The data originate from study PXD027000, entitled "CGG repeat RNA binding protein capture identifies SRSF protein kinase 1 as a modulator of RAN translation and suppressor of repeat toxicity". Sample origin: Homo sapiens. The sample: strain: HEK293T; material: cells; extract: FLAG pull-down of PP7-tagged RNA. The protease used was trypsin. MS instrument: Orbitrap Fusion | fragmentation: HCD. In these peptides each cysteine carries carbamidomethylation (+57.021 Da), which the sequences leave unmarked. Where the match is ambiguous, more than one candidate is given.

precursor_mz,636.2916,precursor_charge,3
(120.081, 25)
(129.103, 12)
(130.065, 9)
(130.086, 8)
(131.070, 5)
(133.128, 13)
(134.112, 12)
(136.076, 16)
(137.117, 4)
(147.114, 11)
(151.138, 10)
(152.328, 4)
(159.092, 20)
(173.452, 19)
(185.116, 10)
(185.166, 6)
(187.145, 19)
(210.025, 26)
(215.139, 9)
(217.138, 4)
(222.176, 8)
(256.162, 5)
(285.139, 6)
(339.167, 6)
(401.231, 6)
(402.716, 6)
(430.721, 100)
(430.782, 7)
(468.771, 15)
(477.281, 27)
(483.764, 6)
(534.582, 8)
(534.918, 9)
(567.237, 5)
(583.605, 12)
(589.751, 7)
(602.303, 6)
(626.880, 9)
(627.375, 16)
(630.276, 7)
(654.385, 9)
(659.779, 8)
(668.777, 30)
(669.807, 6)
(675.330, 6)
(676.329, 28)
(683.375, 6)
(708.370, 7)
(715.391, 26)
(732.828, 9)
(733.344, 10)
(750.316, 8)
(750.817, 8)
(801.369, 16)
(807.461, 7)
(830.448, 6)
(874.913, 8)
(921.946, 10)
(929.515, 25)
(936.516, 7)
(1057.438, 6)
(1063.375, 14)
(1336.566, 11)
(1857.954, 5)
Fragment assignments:
151.14 → y1 +K[+4.0251]
222.18 → y2 +A
675.33 → y11++
732.83 → y12++ +D
801.37 → y13++ +H
534.58 → y13+++
874.91 → y14++ +F
583.61 → y14+++
1336.57 → b12
668.78 → b12++
750.32 → b13++ +Y
133.13 → y1-H2O
134.11 → y1-NH3
659.78 → b12-H2O++
630.28 → precursor-H2O+++
120.08 → imm. F
136.08 → imm. Y
159.09 → imm. W
534.92 → y13+++ isotope
750.82 → b13++ isotope
Sequences that fit:
  GTFHDDR[+6.0201]DDGVDYWAK[+4.0251] 0.99
Molecular formula: C77[13C]6H109[2H]4N23O29 | Monoisotopic mass: 1905.8527 Da | Precursor error: +0.1 ppm | Intensity explained: 31% | Bonds covered: 8 of 15 | Neutral mass: 1905.853 Da | Order not fixed by the main ion series: G1-T2, D6-D12